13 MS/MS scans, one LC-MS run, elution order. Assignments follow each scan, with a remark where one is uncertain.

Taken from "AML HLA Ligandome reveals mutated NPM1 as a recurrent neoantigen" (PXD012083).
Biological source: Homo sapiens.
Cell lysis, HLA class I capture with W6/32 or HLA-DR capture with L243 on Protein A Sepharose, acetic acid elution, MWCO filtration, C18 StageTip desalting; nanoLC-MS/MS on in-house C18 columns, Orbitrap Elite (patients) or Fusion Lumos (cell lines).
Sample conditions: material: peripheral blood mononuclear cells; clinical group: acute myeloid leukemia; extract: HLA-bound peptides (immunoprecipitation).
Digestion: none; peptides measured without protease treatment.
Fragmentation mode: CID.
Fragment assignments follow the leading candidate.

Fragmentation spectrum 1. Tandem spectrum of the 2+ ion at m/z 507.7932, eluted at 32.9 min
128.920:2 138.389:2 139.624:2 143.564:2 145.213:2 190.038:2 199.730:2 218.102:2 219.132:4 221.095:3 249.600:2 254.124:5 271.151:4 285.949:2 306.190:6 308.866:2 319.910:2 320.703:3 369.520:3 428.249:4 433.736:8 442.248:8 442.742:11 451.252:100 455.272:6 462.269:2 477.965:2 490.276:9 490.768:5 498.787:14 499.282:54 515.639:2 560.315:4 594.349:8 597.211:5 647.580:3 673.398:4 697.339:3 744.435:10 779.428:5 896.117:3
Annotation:
y2	219.132
y5	560.315
y6	673.398
y7	744.435
b2	271.151
b4	455.272
b5++	306.190
b8++	442.248
b2-NH3	254.124
b5-NH3	594.349
b7-NH3	779.428
b8-NH3++	433.736
precursor-H2O++	498.787
precursor-NH3++	499.282
Proposed sequence: NRALRGQSL
Estimated confidence: secure

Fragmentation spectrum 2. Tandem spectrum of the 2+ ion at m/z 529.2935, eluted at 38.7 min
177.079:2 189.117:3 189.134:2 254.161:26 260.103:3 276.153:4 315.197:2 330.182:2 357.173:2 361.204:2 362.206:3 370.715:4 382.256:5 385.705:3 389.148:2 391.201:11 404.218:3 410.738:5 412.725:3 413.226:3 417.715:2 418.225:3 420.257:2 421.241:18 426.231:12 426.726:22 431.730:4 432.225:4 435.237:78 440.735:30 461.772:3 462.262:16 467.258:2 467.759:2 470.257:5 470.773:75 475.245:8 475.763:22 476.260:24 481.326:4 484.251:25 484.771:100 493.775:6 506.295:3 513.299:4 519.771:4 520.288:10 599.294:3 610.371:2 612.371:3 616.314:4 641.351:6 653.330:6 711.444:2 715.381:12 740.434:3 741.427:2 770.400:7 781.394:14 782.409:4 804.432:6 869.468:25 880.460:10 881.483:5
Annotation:
y7	804.432
b2	254.161
b3	382.256
b4	513.299
b5	641.351
b6	770.400
b6++	385.705
b7	869.468
b7++	435.237
b8++	484.771
b7-H2O++	426.231
b7-NH3++	426.726
b8-H2O++	475.763
b8-NH3++	476.260
precursor-H2O++	520.288
MQE internal	389.148
Proposed sequence: RPKMQEVVA
Estimated confidence: secure

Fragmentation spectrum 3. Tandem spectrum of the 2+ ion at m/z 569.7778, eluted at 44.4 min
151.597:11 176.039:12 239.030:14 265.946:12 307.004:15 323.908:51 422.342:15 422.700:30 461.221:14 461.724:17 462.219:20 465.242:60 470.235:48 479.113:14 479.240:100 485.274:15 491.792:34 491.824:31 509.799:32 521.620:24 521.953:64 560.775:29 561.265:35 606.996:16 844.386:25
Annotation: nothing assigned
Proposed sequence: not identified

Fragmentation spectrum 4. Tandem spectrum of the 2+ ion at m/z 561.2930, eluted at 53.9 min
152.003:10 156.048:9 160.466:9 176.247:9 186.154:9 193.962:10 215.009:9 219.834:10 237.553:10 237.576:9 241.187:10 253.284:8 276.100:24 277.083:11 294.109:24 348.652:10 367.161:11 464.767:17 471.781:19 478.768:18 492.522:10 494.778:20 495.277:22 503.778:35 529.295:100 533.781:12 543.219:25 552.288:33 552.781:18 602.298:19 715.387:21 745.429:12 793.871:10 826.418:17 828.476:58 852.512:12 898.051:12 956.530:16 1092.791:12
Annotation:
y2	294.109
y8++	503.778
b5	602.298
b6	715.387
b7	828.476
b8	956.530
b8++	478.768
y2-H2O	276.100
y2-NH3	277.083
y8-CH4SO++	471.781
precursor-CH4SO++	529.295
precursor-H2O++	552.288
precursor-NH3++	552.781
Proposed sequence: DRKMALIQM(+15.99)
Estimated confidence: probable

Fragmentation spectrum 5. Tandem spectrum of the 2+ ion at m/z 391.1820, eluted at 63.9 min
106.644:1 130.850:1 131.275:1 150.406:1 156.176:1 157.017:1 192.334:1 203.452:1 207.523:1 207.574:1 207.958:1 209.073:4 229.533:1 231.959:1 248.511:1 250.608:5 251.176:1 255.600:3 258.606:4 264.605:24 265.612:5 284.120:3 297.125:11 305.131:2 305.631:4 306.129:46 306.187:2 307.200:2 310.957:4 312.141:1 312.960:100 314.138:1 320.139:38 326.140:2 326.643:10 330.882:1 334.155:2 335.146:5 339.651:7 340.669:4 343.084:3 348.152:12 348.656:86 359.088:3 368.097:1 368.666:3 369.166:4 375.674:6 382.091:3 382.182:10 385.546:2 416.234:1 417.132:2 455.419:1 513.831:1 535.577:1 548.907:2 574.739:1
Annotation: nothing assigned
Proposed sequence: not identified

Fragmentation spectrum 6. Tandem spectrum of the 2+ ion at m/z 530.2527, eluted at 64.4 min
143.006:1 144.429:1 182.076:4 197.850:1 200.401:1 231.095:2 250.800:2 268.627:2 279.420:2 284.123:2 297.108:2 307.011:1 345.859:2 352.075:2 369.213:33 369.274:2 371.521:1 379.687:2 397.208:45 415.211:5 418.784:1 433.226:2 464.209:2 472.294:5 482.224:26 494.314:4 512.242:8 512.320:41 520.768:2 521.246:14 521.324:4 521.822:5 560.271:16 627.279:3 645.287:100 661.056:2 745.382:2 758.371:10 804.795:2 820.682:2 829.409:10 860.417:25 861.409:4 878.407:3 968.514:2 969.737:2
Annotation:
y2	297.108
y4	482.224
y5	645.287
y6	758.371
y6++	379.687
y7	829.409
b2	231.095
y4-H2O	464.209
y5-H2O	627.279
b3-H2O	284.123
b4-H2O	397.208
b5-H2O	560.271
b7-H2O	745.382
b8-H2O	860.417
precursor-H2O++	521.246
Proposed sequence: ETAIYKGDY
Estimated confidence: secure

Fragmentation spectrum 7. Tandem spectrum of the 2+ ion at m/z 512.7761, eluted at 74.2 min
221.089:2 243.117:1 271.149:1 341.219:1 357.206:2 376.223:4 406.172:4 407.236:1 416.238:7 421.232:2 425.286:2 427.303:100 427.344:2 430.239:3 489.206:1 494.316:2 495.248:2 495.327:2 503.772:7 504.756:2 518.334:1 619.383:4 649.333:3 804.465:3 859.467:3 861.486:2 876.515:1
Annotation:
y3	407.236
y5	619.383
y7	804.465
y8	861.486
b2	221.089
b4	406.172
precursor-H2O++	503.772
Proposed sequence: YGANVIIFE-(-0.98)
Estimated confidence: probable

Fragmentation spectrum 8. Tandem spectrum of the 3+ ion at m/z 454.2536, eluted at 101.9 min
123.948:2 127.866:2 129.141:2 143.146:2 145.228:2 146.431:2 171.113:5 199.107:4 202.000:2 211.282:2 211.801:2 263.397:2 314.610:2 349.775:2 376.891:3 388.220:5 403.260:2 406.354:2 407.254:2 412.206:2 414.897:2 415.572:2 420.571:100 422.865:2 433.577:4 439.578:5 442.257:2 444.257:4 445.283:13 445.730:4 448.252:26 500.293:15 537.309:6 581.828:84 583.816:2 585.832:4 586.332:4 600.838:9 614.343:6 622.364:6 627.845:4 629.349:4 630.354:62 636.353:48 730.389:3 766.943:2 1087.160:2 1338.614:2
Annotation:
y5	388.220
y8++	407.254
y9++	500.293
y10++	581.828
y11++	630.354
y11+++	420.571
b2	199.107
b10++	600.838
b11++	636.353
b11-NH3++	627.845
a2	171.113
precursor-H2O+++	448.252
Proposed sequence: TPYWRLRLGGAA
Estimated confidence: secure

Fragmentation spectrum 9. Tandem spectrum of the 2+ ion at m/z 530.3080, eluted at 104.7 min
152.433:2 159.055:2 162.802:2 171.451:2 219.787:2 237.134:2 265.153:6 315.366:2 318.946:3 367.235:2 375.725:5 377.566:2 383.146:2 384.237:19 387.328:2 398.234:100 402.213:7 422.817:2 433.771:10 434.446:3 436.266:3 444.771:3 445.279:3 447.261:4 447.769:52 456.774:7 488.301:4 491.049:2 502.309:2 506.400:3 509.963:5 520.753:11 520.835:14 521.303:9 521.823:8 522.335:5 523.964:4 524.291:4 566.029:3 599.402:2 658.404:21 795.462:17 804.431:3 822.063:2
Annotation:
y2	265.153
y3	402.213
b4	502.309
b6	658.404
b7	795.462
b7++	398.234
b8++	447.769
precursor-H2O++	521.303
VH internal	237.134
Proposed sequence: VRFVGVHVF
Estimated confidence: secure

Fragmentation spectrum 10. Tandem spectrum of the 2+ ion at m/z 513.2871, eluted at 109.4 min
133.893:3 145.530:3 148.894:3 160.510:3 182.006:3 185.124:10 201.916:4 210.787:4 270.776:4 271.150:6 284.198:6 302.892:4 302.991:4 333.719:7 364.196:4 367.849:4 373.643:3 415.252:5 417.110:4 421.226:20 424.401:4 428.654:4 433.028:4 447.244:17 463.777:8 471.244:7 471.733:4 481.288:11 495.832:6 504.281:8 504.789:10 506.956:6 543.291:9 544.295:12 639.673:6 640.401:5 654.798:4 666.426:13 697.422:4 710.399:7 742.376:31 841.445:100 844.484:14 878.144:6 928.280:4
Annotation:
y6	742.376
y7	841.445
y7++	421.226
b3	284.198
b6	640.401
b7	697.422
b8	844.484
precursor-H2O++	504.281
Proposed sequence: AIVDKIGFY
Estimated confidence: secure

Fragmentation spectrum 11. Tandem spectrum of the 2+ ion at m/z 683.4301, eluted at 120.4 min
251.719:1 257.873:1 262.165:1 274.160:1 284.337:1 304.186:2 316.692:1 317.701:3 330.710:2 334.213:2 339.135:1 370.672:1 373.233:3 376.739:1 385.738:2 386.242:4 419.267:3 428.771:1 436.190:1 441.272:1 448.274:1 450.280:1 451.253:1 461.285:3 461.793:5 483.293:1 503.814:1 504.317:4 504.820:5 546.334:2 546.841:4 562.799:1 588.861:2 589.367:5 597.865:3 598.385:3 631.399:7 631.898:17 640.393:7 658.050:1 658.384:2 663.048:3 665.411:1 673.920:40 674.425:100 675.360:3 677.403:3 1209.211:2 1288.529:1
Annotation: nothing assigned
Proposed sequence: unidentified

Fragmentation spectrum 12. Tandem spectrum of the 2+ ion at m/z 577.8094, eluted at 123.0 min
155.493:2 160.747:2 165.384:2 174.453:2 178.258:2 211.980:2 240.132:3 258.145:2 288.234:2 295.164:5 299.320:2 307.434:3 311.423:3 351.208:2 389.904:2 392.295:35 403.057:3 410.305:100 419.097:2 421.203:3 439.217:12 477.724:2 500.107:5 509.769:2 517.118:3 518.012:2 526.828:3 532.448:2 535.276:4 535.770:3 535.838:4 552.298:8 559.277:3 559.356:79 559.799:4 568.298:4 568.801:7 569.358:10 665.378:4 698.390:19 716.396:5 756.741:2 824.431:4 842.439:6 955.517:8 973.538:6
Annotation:
y2	295.164
y4	439.217
y5	552.298
y6	665.378
b6	716.396
b9	973.538
y4-H2O	421.203
b6-H2O	698.390
b8-H2O	842.439
b9-H2O	955.517
precursor-H2O++	568.801
LGS-H2O internal	240.132
LGS internal	258.145
Proposed sequence: ETMKILGSLY
Estimated confidence: secure

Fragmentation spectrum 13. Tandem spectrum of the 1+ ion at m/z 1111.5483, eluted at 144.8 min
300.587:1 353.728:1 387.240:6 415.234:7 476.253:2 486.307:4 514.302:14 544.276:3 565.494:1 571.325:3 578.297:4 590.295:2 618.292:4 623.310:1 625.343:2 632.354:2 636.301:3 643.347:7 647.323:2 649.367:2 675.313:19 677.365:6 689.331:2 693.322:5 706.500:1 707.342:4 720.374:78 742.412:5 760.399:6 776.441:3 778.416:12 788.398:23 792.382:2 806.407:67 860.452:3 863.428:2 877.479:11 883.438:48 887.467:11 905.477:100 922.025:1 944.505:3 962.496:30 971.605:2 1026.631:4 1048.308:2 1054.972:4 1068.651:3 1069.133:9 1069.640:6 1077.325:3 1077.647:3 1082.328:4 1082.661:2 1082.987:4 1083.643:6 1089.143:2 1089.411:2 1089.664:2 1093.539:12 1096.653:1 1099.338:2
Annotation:
y5	476.253
y7	720.374
y8	883.438
b5	636.301
b6	693.322
b7	806.407
b8	905.477
b9	962.496
b5-H2O	618.292
b6-H2O	675.313
b7-H2O	788.398
b8-H2O	887.467
a7	778.416
a8	877.479
precursor-H2O	1093.539
PFGI internal	415.234
PFGIV internal	514.302
PFGIVG internal	571.325
Proposed sequence: EVYPFGIVGM
Estimated confidence: secure